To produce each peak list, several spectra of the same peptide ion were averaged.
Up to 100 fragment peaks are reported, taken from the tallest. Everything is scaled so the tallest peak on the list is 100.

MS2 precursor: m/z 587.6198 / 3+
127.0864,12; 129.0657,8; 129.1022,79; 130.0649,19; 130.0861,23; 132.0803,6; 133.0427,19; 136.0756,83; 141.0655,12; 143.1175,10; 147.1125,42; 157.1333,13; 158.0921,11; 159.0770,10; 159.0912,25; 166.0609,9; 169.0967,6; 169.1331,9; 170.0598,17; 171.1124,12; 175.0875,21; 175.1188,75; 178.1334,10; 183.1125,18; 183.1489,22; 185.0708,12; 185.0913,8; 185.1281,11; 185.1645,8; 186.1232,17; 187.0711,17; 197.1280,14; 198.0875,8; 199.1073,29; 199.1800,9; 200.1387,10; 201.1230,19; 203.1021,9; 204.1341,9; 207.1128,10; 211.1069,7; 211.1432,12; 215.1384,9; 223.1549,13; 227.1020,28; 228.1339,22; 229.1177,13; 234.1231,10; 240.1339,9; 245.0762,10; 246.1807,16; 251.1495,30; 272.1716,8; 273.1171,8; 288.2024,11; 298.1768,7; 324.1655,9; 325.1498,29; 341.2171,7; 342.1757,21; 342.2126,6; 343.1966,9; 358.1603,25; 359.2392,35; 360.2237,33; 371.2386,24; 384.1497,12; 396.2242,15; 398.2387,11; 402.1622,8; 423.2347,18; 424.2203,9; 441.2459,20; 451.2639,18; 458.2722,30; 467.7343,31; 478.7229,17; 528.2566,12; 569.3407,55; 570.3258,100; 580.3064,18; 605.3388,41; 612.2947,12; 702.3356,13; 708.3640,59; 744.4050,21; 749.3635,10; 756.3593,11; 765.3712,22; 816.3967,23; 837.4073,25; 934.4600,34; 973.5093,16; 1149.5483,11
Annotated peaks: Y immonium = 136.08 | y1-NH3 = 158.09 | a2 = 159.08 | y1 = 175.12 | b2 = 187.07 | y2 = 288.20 | internal PLS = 298.18 | b4-H2O = 384.15 | b4 = 402.16 | y3 = 451.26 | y8^2 = 467.73 | y4 = 580.31 | b6 = 612.29 | y6 = 708.36 | b8 = 756.36 | y7 = 837.41 | y8 = 934.46 | y11 = 1149.55
Top hit: ADSQPLSGAPEGAEYLR (almost certain)
PTMs: none | Intensity explained: 25% | Cleavages seen: 11 of 16 | From protein: L-threonine dehydratase biosynthetic IlvA (ilvA, P04968) | Residues: 2-18 | Species: Escherichia coli

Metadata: The sample is from Escherichia coli. For these spectra the fragmentation method was HCD.